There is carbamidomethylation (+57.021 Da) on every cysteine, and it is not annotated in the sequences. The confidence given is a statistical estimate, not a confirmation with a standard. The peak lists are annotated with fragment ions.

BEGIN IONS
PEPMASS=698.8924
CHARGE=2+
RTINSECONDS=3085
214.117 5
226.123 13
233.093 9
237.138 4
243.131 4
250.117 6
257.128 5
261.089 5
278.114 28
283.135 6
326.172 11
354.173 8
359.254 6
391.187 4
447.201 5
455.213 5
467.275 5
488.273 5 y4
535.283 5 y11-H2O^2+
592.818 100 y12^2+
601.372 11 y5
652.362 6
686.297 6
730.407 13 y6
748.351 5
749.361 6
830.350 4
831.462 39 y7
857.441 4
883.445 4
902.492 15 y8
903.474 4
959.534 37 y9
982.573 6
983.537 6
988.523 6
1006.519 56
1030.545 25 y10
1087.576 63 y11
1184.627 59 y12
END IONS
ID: LVPGAGATEIELAR [99%]
Modifications: none | Chemical formula: C61H105N17O20 | Monoisotopic mass: 1395.7722 Da | Error: -1.4 ppm | Intensity explained: 60% | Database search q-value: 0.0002

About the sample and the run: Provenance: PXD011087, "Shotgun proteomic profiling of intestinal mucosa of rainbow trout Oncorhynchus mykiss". The sample derives from Oncorhynchus mykiss. Experimental condition: material: posterior intestinal mucosa; treatment: Yersinia ruckeri biotype 2 (A7959-11) bath exposure; time: 3 days post exposure; extract: FASP tryptic digest. Enzyme: trypsin. Acquired on TripleTOF 5600.